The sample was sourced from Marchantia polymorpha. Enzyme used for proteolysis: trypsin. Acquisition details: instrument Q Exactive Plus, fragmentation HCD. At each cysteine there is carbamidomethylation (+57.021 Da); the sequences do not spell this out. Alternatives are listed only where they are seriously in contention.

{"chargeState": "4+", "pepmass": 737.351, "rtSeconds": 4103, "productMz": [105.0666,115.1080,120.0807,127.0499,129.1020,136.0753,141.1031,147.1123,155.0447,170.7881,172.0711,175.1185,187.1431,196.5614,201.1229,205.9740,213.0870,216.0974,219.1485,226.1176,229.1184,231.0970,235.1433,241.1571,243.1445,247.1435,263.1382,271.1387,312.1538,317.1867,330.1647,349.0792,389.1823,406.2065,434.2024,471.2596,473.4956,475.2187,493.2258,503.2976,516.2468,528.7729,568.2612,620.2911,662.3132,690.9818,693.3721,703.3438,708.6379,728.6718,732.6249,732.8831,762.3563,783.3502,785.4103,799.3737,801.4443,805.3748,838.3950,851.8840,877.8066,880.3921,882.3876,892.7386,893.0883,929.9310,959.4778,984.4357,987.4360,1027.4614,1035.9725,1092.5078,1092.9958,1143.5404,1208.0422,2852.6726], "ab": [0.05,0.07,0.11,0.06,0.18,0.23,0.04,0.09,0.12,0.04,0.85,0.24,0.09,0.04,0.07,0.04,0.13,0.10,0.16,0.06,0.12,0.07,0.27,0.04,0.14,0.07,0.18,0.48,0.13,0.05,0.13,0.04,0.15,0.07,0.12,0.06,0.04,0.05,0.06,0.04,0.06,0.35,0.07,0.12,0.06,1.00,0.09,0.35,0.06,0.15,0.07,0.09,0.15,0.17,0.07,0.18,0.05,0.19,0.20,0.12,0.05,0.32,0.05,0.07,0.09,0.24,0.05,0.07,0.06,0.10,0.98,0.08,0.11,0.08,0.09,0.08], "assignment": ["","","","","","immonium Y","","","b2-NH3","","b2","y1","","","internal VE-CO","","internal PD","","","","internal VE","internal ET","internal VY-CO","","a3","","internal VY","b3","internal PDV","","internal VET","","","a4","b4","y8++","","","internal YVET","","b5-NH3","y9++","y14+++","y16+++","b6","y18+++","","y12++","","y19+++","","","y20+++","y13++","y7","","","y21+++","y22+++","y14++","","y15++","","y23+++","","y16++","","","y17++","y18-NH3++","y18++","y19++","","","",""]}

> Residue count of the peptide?
26 residues in total.

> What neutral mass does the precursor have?
The calculation (m/z − 1.00728) × 4 returns 2945.375 Da.

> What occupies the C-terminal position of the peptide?
It is arginine (R).

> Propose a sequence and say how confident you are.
{"GNVYVETLPDVGHCPHDDRPELAAER": "99%"}

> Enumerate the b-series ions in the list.
b2, b3, b4 and b6.

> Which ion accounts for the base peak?
The ion observed at m/z 690.9818 is y18+++. It represents the last 18 residues (PDVGHCPHDDRPELAAER), charge 3+.